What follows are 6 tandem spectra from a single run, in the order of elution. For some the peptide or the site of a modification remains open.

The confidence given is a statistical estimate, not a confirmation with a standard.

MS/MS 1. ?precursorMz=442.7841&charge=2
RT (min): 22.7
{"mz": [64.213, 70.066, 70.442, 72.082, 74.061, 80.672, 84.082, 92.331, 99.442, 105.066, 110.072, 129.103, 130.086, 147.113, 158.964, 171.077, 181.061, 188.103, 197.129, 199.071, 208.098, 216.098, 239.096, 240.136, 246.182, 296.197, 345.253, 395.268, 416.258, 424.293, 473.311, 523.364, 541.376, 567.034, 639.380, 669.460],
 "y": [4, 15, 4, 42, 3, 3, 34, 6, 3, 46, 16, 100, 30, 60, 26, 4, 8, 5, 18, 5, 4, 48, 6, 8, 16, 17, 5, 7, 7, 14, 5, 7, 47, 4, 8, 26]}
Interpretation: SQKPVVVK, probability 99%
Modified residues: none; Formula: C40H73N11O11; Calculated monoisotopic mass: 883.5491 Da; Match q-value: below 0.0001; Protein's organism: Mus musculus
What each peak is:
70.066,immonium P
72.082,immonium V
84.082,immonium K-NH3
129.103,y1-H2O
130.086,y1-NH3
147.113,y1
188.103,a2
197.129,int. PV
199.071,b2-NH3
216.098,b2
246.182,y2
296.197,int. PVV
345.253,y3
395.268,int. PVVV
424.293,int. KPVV
541.376,y5
639.380,b6
669.460,y6

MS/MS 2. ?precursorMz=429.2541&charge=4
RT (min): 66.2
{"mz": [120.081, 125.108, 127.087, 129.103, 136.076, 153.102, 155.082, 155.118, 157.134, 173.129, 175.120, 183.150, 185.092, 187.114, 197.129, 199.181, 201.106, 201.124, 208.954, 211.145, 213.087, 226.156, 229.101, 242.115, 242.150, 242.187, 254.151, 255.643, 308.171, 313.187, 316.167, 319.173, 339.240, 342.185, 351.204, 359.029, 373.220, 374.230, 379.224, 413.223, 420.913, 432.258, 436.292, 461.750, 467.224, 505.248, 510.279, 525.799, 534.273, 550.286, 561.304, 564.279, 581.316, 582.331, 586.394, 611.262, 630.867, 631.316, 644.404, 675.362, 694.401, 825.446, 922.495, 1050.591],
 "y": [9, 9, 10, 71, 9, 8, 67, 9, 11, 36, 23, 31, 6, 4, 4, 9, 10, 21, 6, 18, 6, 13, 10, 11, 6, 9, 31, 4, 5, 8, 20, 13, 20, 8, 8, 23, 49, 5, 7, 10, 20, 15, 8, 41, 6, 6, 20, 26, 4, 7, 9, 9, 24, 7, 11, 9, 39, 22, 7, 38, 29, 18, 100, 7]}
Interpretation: LSPGVPLKPMLAHPTR, probability 99%
Modified residues: none; Formula: C78H132N22O19S; Calculated monoisotopic mass: 1712.9760 Da; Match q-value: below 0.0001; Protein's organism: Mus musculus
What each peak is:
127.087,int. PG-CO
155.082,int. PG
173.129,a2
175.120,y1
183.150,int. PL-CO
185.092,int. SP
187.114,y3++
197.129,int. VP
201.106,int. PM-CO
201.124,b2
211.145,int. PL
226.156,int. KP
229.101,int. PM
242.115,int. SPG
242.187,int. LK
254.151,int. PGV
255.643,y4++
308.171,y8+++
316.167,int. MLA
339.240,int. PLK
342.185,int. PML
351.204,int. PGVP
373.220,y3
379.224,y14++++
413.223,y7++
420.913,y11+++
436.292,int. PLKP
461.750,y8++
510.279,y4
525.799,y9++
581.316,y5
630.867,y11++
694.401,y6
825.446,y7
922.495,y8
1050.591,y9

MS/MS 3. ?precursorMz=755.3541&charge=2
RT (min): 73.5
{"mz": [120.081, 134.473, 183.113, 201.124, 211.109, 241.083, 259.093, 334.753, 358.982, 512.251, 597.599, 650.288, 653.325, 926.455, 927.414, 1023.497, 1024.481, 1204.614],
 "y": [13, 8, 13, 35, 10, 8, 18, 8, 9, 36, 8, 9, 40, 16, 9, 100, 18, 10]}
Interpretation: EVEEPC(+57.02)IYESVR, probability 90%
Modified residues: carbamidomethylation on C6; Formula: C64H100N16O24S; Calculated monoisotopic mass: 1508.6817 Da; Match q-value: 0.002; Protein's organism: Mus musculus
What each peak is:
201.124,a2
211.109,b2-H2O
241.083,int. EE-H2O
259.093,int. EE
512.251,y8++
653.325,y5
926.455,y7
1023.497,y8

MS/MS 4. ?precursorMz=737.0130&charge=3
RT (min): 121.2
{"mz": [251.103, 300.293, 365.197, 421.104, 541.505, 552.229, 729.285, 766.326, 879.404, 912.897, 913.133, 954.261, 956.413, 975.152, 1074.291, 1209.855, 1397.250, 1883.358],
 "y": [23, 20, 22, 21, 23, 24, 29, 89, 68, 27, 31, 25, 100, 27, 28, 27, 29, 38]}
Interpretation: NLHAFEEDFNLIVDNC(+57.02)MK, probability 90%
Modified residues: carbamidomethylation on C16; Formula: C96H145N25O31S2; Calculated monoisotopic mass: 2207.9980 Da; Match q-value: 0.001; Protein's organism: Mus musculus
What each peak is:
365.197,b3
552.229,y4
766.326,y6
879.404,y7
956.413,b8

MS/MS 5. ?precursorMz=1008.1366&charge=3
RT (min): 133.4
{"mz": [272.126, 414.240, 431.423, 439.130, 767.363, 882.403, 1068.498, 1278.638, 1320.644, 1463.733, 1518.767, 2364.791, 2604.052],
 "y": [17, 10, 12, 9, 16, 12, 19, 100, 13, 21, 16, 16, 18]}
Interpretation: EAQAAMEGLNGQDLMGQPISVDWC(+57.02)FVR, probability 60% / another sequence or form, probability 40%
What each peak is:
767.363,y5
882.403,y6
1068.498,y8
1278.638,y10
1463.733,y12

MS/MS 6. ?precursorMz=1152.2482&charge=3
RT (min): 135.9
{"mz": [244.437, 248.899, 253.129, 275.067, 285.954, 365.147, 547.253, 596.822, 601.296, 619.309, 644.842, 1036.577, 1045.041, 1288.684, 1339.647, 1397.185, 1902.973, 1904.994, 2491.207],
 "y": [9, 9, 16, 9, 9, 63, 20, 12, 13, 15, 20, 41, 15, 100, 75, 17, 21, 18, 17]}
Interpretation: SNYVSLLPDVYDWPESSLTPPQITEEKLPH, probability 60% / another sequence or form, probability 40%
What each peak is:
253.129,y2
365.147,b3
644.842,y11++
1045.041,y18++
1288.684,y11
1339.647,y23++
1902.973,y17

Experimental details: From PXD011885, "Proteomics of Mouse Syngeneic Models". Sample species: Mus musculus. Ten commonly used mouse syngeneic tumor models were characterised by proteomics, alongside genomics and transcriptomics, to compare them with human tumors for immuno-oncology model selection. Cells grown in vitro and tumors grown in immunocompetent strain-matched mice were split into membrane-enriched and soluble fractions. These runs are membrane fractions, one per model. Experimental condition: strain: EL4; tumor type: T cell lymphoma; extract: membrane-enriched fraction. Proteins were digested with trypsin. These are HCD spectra acquired on Q Exactive.